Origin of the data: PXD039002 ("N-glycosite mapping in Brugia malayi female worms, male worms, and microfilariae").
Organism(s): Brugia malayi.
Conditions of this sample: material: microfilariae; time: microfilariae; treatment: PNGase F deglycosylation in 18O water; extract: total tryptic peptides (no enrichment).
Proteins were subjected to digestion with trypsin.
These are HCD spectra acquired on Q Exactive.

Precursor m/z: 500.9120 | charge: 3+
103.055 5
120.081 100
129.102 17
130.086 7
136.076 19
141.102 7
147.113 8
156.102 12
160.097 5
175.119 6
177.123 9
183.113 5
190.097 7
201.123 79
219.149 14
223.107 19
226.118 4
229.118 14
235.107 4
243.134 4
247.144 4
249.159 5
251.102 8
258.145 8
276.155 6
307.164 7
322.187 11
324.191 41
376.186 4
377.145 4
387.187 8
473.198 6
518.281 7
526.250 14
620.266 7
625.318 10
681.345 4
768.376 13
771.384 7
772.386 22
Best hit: DKNDFISYIEEK
Certainty: 99%
Other candidates: n/a
Formula: C67H101N15O24 | Precursor mass error: -0.1 ppm | Share of listed intensity explained: 41% | Bond coverage: 7 of 11 | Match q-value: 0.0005 | Protein: Thioredoxin-related transmembrane protein 1 (bma-dpy-11, A0A0H5SEG0) | Protein positions: 112-123 | Organism: Brugia malayi | Order taken from the database: D1-D4, I9-E10
Labelled peaks: 120.081 is Imm-F, 136.076 is Imm-Y, 129.102 is y1-H2O, 768.376 is y6, 387.187 is y3-H2O, 258.145 is y2-H2O, 147.113 is y1, 130.086 is y1-NH3, 620.266 is b5, 518.281 is y4, 276.155 is y2, 473.198 is b4, 377.145 is NDF internal, 376.186 is DFI internal, 681.345 is y5, 226.118 is b2-H2O